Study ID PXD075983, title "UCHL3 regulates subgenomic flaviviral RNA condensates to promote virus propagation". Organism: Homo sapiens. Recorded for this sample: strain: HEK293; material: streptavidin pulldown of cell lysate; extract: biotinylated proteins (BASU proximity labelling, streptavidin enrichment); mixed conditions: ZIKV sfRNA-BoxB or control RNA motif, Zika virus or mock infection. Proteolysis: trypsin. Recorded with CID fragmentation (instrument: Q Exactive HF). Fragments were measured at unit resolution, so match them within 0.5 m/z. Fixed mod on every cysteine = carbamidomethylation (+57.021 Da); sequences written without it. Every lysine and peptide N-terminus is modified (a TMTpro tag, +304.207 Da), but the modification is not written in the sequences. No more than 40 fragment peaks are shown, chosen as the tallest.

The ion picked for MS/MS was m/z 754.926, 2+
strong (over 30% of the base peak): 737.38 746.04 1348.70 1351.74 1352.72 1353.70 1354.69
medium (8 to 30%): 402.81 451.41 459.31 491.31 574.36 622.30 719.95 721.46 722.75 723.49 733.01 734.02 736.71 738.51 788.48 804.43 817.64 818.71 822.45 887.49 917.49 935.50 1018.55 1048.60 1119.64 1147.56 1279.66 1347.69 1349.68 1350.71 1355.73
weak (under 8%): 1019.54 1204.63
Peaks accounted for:
- y5, 574.36
- y7 +TI, 788.48
- y8 +V, 887.49
- y9 +M, 1018.55
- y10 +E, 1147.56
- b2 +GE, 491.31
- b3 +M, 622.30
- b4 +V, 721.46
- b5 +T, 822.45
- b6 +I, 935.50
- b7 +L, 1048.60
- b8 +A, 1119.64
- b5-H2O, 804.43
- b6-H2O, 917.49
- precursor-H2O^2, 746.04
- y9 M+1, 1019.54
Rank 1: GEMVTILAQSR
ID confidence: 99%
Explained intensity: 31%
Backbone bonds with an ion: 8 of 10
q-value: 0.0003
Precursor neutral mass: 1507.837 Da